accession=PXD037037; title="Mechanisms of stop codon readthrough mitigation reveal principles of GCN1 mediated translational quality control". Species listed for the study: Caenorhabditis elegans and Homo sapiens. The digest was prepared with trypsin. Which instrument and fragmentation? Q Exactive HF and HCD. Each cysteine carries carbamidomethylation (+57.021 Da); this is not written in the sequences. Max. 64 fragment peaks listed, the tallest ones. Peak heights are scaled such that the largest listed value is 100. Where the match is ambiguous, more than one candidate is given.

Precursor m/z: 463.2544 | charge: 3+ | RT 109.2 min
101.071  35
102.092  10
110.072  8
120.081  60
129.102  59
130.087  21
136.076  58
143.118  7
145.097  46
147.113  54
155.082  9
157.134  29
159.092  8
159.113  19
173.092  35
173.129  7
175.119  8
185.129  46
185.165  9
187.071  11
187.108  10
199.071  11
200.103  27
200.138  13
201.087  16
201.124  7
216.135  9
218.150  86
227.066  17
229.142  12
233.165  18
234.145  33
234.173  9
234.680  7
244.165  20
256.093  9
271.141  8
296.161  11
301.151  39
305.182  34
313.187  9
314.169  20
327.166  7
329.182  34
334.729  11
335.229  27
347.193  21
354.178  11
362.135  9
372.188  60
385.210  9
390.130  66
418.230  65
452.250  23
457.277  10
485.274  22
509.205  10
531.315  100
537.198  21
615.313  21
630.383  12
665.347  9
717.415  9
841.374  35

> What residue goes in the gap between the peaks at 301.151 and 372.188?
The difference is 71.037, which corresponds to alanine (A), residue mass 71.037.

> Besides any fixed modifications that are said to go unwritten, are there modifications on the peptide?
None to report.

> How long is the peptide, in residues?
14 residues.

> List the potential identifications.
1. TAQAIADSVLAEAK, probability 99%

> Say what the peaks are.
y5 at 531.315 | y2 at 218.150 | y4 at 418.230 | b4 at 372.188 | y1-H2O at 129.102 | y1 at 147.113 | a2 at 145.097 | internal AI at 185.129 | b3 at 301.151 | b2 at 173.092 | Imm-Q at 101.071 | y3-H2O at 329.182 | internal AI-CO at 157.134 | internal AQ at 200.103 | b5 at 485.274 | y3 at 347.193 | y1-NH3 at 130.087 | internal LAE at 314.169 | internal SV-CO at 159.113 | internal AE at 201.087 | y2-H2O at 200.138 | y6 at 630.383 | internal AD at 187.071 | b4-H2O at 354.178 | internal LAE-H2O at 296.161 | internal SV at 187.108 | a5 at 457.277 | internal LAEA at 385.210 | internal QAI at 313.187 | y7 at 717.415 | b2-H2O at 155.082 | internal AQA at 271.141 | y2-NH3 at 201.124

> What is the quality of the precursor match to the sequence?
Calculated m/z 463.2524 implies an error of +4.3 ppm.

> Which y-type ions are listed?
y1, y2, y3, y4, y5, y6 and y7.

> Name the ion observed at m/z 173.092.
The ion b2 gives the peak at m/z 173.092; it corresponds to the first 2 residues (TA), charge 1+.